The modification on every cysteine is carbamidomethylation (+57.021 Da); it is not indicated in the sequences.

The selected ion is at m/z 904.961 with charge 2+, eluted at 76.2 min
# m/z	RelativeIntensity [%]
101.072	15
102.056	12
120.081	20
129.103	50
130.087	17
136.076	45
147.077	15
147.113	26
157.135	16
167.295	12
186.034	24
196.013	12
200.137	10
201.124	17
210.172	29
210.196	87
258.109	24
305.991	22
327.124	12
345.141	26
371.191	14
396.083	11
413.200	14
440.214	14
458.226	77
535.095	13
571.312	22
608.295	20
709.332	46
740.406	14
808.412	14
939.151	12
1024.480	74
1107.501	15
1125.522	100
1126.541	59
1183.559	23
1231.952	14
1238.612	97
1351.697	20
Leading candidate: LSEQILTSEVTMQMAK 99%
Mods: none
Chemical formula: C76H133N19O27S2
Monoisotopic mass: 1807.9060 Da
Matched intensity: 59%
Bond coverage: 9 of 15
From protein: Twitching motility protein PilT (CD630_35050, Q181A4)
Residues: 37-52
Taxon: Clostridioides difficile
Observed mass: 1807.907 Da
Order taken from the database: L1-S2, E3-Q4, S8-E9, M12-A15
Marked peaks:
1125.52	y10
1238.61	y11
458.23	b4
1024.48	y9
129.10	y1-H2O
709.33	y6
345.14	int(SEQ)
147.11	y1
258.11	int(EQ)
571.31	b5
608.30	y5
1351.70	y12
201.12	b2
130.09	y1-NH3
101.07	imm(Q)
440.21	b4-H2O
371.19	int(EQI)
808.41	y7
102.06	imm(E)

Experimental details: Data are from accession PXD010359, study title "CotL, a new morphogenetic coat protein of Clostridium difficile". Derived from Clostridioides difficile 630. Enzymatic digestion was performed using trypsin. Setup: Q Exactive HF, HCD.